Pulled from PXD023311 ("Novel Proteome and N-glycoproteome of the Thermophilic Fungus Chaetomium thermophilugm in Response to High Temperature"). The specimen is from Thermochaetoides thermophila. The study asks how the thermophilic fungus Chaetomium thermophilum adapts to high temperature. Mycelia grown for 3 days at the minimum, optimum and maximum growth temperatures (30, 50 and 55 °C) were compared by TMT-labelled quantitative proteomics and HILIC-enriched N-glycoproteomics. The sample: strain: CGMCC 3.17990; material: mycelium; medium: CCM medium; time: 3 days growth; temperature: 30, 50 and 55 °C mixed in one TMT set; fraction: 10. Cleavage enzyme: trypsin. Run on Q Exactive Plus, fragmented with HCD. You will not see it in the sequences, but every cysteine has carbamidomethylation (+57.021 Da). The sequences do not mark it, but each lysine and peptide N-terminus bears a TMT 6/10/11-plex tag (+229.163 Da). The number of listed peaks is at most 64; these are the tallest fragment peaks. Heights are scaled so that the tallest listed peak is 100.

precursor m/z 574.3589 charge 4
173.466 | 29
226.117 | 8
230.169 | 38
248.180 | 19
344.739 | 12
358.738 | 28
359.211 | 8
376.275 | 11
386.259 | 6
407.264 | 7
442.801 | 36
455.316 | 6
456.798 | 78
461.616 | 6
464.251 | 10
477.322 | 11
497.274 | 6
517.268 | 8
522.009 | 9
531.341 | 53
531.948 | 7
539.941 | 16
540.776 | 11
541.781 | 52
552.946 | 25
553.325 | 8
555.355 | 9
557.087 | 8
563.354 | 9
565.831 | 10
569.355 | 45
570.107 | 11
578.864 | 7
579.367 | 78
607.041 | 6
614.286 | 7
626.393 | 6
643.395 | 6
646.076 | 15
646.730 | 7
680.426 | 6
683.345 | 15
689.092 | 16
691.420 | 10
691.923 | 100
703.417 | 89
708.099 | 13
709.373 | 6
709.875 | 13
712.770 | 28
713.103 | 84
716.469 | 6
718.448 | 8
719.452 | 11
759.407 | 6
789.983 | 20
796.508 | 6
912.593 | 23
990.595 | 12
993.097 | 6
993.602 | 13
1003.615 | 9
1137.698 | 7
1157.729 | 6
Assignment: EKPVPQPKPETK
Reliability: 99%
Mods: only the fixed ones | Calculated mass: 2293.4181 Da | Matched intensity: 54% | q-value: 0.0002 | Taxon: Chaetomium thermophilum | Measured neutral mass: 2293.406 Da | Order not shown by the fragments: P7-K8, P9-E10
Ion assignments:
ion	m/z
y1	376.275
y2	477.322
y4	703.417
y6	1157.729
y6 2+	579.367
y7 2+	643.395
y8 2+	691.923
y8 3+	461.616
y10 2+	789.983
y11 3+	646.076
b1	359.211
b2	716.469
b2 2+	358.738
b3 2+	407.264
b4	912.593
b4 2+	456.798
b6	1137.698
b6 2+	569.355
b8 2+	796.508
b8 3+	531.341
precursor-NH3 4+	570.107
internal PQ	226.117
internal KP	455.316
internal PQPK	680.426
intact tag	230.169